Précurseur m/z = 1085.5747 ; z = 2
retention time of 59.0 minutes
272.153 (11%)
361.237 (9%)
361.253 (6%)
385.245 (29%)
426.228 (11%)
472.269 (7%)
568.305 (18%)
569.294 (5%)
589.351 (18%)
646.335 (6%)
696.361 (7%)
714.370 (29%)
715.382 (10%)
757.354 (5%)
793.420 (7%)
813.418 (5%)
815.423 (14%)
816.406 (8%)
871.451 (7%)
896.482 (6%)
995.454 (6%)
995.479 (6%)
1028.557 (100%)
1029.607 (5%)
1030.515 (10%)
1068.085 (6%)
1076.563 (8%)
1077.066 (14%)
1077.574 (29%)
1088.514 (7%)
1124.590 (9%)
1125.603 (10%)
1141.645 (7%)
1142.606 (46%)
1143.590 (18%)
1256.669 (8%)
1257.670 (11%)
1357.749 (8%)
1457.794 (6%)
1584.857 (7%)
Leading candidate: [+57.0215]-TILSNQTVDIPENVDITLK (likely)
Observed mass: 2169.135 Da
Peak labels:
m/z 1028.557: y9
m/z 1142.606: b10
m/z 714.370: b6
m/z 385.245: b3
m/z 1077.574: prec-NH3++ isotope
m/z 589.351: y5
m/z 568.305: b5-H2O
m/z 1077.066: prec-NH3++
m/z 815.423: b7
m/z 1257.670: y11 isotope
m/z 1125.603: b10-H2O isotope
m/z 1124.590: b10-H2O
m/z 1076.563: prec-H2O++
m/z 1256.669: y11
m/z 472.269: b4
m/z 1584.857: y14
m/z 1141.645: y10
m/z 696.361: b6-H2O
m/z 896.482: b8-H2O
m/z 569.294: b5-NH3

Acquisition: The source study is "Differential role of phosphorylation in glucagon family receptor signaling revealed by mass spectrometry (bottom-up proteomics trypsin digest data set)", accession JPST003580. Sample organism: Homo sapiens. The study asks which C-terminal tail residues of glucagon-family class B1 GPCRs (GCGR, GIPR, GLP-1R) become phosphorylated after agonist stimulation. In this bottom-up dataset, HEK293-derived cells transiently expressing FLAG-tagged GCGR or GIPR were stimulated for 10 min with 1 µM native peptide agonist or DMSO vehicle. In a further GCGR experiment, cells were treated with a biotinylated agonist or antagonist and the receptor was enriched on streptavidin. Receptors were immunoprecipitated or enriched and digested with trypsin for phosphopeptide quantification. Sample details: strain: FreeStyle 293-F; material: cells; treatment: vehicle (DMSO); time: 10 min. The proteins underwent trypsin digestion.